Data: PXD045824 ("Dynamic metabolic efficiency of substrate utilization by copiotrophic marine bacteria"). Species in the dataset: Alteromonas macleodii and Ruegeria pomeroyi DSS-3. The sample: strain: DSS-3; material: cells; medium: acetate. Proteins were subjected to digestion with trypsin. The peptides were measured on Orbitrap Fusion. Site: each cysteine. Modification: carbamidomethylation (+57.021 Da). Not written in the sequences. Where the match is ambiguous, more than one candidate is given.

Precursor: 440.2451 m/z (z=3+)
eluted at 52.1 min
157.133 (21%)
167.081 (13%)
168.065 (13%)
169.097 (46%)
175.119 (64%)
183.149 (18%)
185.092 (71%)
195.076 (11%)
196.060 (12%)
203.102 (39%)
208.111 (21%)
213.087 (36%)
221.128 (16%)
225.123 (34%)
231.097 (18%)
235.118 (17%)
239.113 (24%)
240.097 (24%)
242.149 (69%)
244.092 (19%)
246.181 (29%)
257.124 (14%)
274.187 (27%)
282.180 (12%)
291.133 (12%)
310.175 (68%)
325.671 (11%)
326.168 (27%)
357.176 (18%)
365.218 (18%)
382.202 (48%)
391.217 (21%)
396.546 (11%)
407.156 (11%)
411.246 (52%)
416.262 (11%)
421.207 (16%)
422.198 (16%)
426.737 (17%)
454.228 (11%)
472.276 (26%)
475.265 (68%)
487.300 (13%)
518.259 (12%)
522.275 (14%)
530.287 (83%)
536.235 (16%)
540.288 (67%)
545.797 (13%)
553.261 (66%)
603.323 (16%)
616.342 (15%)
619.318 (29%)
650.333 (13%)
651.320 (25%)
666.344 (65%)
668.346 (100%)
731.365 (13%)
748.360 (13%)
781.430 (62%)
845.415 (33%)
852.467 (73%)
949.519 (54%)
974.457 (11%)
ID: IQQPALQEHVR, almost certain, 99%
PTMs: none | Elemental formula: C57H95N19O17 | Precursor error: -1.4 ppm | Share of listed intensity explained: 50% | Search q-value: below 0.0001 | Protein match: Guanylate kinase (gmk, Q5LS25) | Position in protein: 193-203 | Protein's organism: Ruegeria pomeroyi
Annotated peaks:
* 169.097 = int. PA
* 175.119 = y1
* 225.123 = b2-17
* 242.149 = b2
* 257.124 = int. QQ
* 274.187 = y2
* 282.180 = int. PAL
* 325.671 = y5-18^2
* 326.168 = y5-17^2
* 391.217 = y6^2
* 411.246 = y3
* 426.737 = y7^2
* 475.265 = y8^2
* 522.275 = y4-18
* 530.287 = y9-18^2
* 540.288 = y4
* 603.323 = y10^2
* 650.333 = y5-18
* 651.320 = y5-17
* 668.346 = y5
* 781.430 = y6
* 852.467 = y7
* 949.519 = y8